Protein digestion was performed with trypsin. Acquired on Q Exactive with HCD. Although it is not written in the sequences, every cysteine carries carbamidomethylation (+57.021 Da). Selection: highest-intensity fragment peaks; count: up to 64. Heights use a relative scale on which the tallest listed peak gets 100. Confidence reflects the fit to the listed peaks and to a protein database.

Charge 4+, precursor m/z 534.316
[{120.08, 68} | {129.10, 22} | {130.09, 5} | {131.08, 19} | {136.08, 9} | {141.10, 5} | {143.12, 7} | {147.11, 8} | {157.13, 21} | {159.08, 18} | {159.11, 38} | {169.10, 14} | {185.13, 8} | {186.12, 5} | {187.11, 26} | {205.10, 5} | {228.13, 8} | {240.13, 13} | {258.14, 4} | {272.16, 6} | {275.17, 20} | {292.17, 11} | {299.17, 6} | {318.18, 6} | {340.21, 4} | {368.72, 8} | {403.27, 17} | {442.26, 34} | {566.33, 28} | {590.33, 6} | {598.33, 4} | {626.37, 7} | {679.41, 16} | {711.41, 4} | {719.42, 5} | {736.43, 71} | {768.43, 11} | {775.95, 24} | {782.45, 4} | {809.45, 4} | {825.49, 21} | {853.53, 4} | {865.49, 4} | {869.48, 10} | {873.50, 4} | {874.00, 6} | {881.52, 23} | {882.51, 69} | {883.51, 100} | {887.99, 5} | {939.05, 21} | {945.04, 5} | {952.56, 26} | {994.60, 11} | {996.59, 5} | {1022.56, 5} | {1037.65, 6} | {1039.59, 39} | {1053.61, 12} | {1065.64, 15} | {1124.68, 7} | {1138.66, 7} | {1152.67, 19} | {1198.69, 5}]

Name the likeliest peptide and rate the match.
  VSALNVLRDLGIFGLYKGAK: 99%

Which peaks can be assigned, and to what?
883.51: y8 | 736.43: y7 | 882.51: y16++ | 120.08: immonium F | 159.11: a2 | 442.26: y8++ | 566.33: y5 | 187.11: b2 | 775.95: y14++ | 129.10: y1-H2O | 825.49: y15++ | 157.13: internal-AL-CO | 939.05: y17++ | 275.17: y3 | 131.08: internal-SA-CO | 159.08: internal-SA | 403.27: y4 | 679.41: y6 | 169.10: b2-H2O | 240.13: b3-H2O | 1053.61: y10 | 292.17: internal-YK | 136.08: immonium Y | 368.72: y7++ | 147.11: y1 | 228.13: internal-LN | 185.13: internal-AL | 1138.66: b11 | 626.37: b12++ | 874.00: y16-NH3++ | 272.16: internal-SAL | 299.17: internal-ALN | 318.18: internal-GIF | 996.59: y9 | 205.10: internal-FG | 719.42: y13++ | 130.09: y1-NH3 | 186.12: internal-KG | 340.21: y6++ | 258.14: b3 | 853.53: b8 | 873.50: y16-H2O++